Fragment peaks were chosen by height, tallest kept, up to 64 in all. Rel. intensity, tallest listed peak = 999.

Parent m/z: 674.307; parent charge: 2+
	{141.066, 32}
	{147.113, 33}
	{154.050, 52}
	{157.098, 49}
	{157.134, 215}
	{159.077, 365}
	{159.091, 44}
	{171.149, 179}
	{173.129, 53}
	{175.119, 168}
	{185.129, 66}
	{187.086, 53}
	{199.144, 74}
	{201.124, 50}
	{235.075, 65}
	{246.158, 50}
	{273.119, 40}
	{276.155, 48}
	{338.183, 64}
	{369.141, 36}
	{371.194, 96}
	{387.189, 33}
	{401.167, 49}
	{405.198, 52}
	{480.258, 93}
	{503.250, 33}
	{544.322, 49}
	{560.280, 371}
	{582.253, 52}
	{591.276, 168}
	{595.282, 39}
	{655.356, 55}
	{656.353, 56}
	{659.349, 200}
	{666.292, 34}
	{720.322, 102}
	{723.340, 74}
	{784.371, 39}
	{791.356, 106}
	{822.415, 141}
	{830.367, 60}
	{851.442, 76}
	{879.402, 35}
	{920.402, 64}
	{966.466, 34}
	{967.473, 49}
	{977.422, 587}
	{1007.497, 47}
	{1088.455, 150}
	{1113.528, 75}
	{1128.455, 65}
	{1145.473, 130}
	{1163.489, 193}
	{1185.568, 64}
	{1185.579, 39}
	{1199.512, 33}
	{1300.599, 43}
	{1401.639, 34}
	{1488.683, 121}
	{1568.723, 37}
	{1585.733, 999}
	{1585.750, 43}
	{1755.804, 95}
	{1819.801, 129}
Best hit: ALE[Carbamidomethyl]GEAEWEEK (confidence 0.90)
Intensity explained: 29%; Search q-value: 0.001; Measured neutral mass: 1346.599 Da; Residues whose order the peaks leave open: A1-L2
Annotated peaks:
- y8, 977.422
- a2, 157.134
- y9, 1163.489
- y4, 591.276
- y9-H2O, 1145.473
- y6, 791.356
- y5, 720.322
- b3, 371.194
- b2, 185.129
- y7, 920.402
- y3, 405.198
- y9²⁺, 582.253
- y2, 276.155
- imm W, 159.091
- y3-H2O, 387.189
- y1, 147.113

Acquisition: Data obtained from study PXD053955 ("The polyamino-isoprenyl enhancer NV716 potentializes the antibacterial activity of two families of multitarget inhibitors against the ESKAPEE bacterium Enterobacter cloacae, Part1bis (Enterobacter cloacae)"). Source species: Enterobacter cloacae. Sample details: strain: ATCC 23355; material: cell lysate; extract: streptavidin enrichment of click-labelled proteins. Proteins were cut into peptides with trypsin. Spectra from Q Exactive Plus. Fragments with a clear isotope pattern were recalculated as singly charged ions.